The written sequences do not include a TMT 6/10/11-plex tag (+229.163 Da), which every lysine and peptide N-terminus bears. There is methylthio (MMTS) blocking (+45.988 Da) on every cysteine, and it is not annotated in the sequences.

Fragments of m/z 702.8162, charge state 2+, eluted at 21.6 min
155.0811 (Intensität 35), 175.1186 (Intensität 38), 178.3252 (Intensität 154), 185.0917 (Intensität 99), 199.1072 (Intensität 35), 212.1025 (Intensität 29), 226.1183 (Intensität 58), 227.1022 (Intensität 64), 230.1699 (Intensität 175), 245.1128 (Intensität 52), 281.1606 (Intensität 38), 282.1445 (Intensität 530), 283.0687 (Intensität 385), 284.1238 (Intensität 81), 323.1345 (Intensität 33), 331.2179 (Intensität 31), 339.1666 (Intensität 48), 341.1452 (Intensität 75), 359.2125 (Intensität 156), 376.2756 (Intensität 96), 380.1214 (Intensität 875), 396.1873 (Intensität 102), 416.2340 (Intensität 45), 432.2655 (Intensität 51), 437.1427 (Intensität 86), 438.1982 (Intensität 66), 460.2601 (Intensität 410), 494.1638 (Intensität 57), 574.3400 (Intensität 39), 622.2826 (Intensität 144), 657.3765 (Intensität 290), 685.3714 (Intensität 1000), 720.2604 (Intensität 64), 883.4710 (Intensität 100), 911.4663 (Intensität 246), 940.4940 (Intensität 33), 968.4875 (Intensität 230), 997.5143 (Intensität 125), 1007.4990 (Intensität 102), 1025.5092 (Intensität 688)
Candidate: ETPQPEGGPPS(ph) (confidence 99%)
Modifications: phosphorylation on S11
Elemental formula: C54[13C]4H91N13[15N]O24P
Backbone bonds with an ion: 7 of 10
Observed mass: 1403.618 Da
Order not fixed by the main ion series: P3-Q4, P5-E6, P10-S11
Annotation: 283.07: y2 | 380.12: y3 | 437.14: y4 | 494.16: y5 | 720.26: y7 | 359.21: b1 | 460.26: b2 | 685.37: b4 | 911.47: b6 | 968.49: b7 | 1025.51: b8 | 185.09: y2-H3PO4 | 282.14: y3-H3PO4 | 339.17: y4-H3PO4 | 396.19: y5-H3PO4 | 622.28: y7-H3PO4 | 1007.50: b8-H2O | 331.22: a1 | 432.27: a2 | 657.38: a4 | 883.47: a6 | 940.49: a7 | 997.51: a8 | 155.08: int GP | 199.11: int TP | 212.10: int GGP | 226.12: int PQ | 227.10: int PE | 284.12: int PEG | 341.15: int PEGG | 438.20: int PEGGP | 230.17: cleaved tag

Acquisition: The sample is from Mus musculus. The sample: strain: C57BL/6J; material: quadriceps muscle; extract: TiO2 phosphopeptide enrichment (acetyl-lysine flow-through); sex: male; mixed groups: young, aged, aged + Corylin, pooled reference. The enzyme used for digestion was trypsin. The mass spectrometer used for acquisition was Orbitrap Fusion Lumos.